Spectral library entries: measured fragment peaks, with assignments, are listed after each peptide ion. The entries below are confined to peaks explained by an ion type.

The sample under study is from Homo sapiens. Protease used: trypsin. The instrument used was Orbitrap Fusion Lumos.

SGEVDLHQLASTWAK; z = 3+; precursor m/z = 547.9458
102.055=32% imm E
110.072=28% imm H
117.066=41% a(2)
145.061=86% b(2)
147.113=42% y(1)
159.092=47% imm W
218.150=43% y(2)
274.104=83% b(3)
521.278=95% y(9)++
577.820=51% y(10)++
592.309=38% y(5)
635.333=89% y(11)++
663.346=60% y(6)
684.868=100% y(12)++
749.389=43% y(13)++
776.431=51% y(7)
777.898=48% y(14)++
904.489=62% y(8)
Estimated confidence: 0.99

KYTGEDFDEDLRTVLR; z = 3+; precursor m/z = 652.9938
136.076=10% imm Y
175.119=20% y(1)
292.167=9% b(2)
379.256=71% y(6)++
436.769=7% y(7)++
501.290=18% y(8)++
632.338=32% y(10)++
647.319=8% parent-NH3+++
689.855=12% y(11)++
782.884=27% y(13)++
824.405=8% y(14)-H2O++
833.409=100% y(14)++
914.939=77% y(15)++
1200.467=6% b(10)
Estimated confidence: 0.99

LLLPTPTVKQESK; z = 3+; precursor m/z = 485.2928
129.102=6% y(1)-H2O
147.113=6% y(1)
171.113=32% internal-PT-CO
199.108=35% internal-PT
199.181=100% a(2)
211.144=16% internal-LP
227.176=72% b(2)
234.145=20% y(2)
312.192=10% internal-LPT
449.753=7% y(8)-H2O++
458.759=95% y(8)++
500.277=13% y(9)-H2O++
509.283=24% y(9)++
548.803=7% y(10)-H2O++
549.304=9% y(10)-H2O++ isotope
557.809=47% y(10)++
605.346=11% y(11)-H2O++
614.351=40% y(11)++
619.342=15% y(5)
683.373=6% internal-PTVKQE
718.410=8% y(6)
819.459=7% y(7)
916.511=77% y(8)
1017.558=10% y(9)
Estimated confidence: 0.99

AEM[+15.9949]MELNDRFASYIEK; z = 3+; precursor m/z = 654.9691
102.055=14% imm E
129.102=24% y(1)-H2O
130.087=21% y(1)-NH3
136.076=32% imm Y
147.113=47% y(1)
173.092=90% a(2)
201.087=55% b(2)
243.134=14% internal-EL
258.145=50% y(2)-H2O
276.156=35% y(2)
279.083=13% internal-M[+15.9949]M
348.124=22% b(3)
389.240=14% y(3)
408.127=15% internal-EM[+15.9949]M
621.810=15% y(10)++
622.310=20% y(5)-NH3
633.637=14% parent-CH4SO+++
633.968=22% parent-CH4SO+++ isotope
678.353=48% y(11)++
734.368=13% y(12)-NH3++
742.874=62% y(12)++
743.377=62% y(12)++ isotope
808.396=100% y(13)++
849.912=43% y(14)-CH4SO++
881.912=55% y(14)++
Estimated confidence: 0.99